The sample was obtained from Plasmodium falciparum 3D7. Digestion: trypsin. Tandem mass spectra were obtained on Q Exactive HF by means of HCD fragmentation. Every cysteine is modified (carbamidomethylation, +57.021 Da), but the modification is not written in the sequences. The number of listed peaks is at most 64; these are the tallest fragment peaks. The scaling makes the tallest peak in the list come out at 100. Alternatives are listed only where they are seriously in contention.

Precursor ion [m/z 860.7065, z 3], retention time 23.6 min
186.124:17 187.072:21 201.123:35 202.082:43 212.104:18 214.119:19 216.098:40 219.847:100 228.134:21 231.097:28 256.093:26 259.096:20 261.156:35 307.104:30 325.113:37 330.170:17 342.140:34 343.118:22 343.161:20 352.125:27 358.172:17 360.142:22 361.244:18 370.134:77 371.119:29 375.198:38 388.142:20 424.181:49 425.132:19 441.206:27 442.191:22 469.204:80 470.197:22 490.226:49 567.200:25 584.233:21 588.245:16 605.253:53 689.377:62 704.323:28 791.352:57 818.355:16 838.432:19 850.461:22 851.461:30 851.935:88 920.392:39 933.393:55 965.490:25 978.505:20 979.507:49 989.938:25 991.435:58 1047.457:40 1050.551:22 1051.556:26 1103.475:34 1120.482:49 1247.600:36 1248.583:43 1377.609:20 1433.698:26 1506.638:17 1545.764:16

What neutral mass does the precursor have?
Neutral mass: 2579.098 Da; formula: (m/z − 1.00728) × 3.

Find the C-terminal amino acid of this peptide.
It is lysine (K).

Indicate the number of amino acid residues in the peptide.
Its length is 23 residues.

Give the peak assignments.
186.124: internal NV-CO, 187.072: b(2)+, 202.082: internal SN, 214.119: internal NV, 231.097: internal TE, 256.093: b(3)-H2O+, 261.156: y(2)+, 358.172: y(3)-NH3+, 360.142: internal TEE, 370.134: b(4)-H2O+, 371.119: b(4)-NH3+, 375.198: y(3)+, 388.142: b(4)+, 469.204: b(5)-H2O+, 470.197: b(5)-NH3+, 490.226: y(4)+, 584.233: b(6)-H2O+, 605.253: y(5)+, 704.323: y(6)+, 791.352: y(7)+, 818.355: y(14)++, 920.392: y(8)+, 933.393: y(16)++, 989.938: y(17)++, 991.435: y(9)+, 1047.457: y(18)++, 1103.475: b(20)++, 1120.482: y(10)+, 1248.583: y(11)+, 1377.609: y(12)+, 1506.638: y(13)+

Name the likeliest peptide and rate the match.
EGSNVDITEEEEKEAESVDDNNK
Confidence: 99%

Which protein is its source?
Plasmodium RESA N-terminal domain-containing protein (PF3D7_0401800, Q8I207), residues 300 to 322.

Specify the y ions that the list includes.
y2, y3, y4, y5, y6, y7, y8, y9, y10, y11, y12, y13, y14, y16, y17 and y18.

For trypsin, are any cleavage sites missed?
1 altogether: after K13.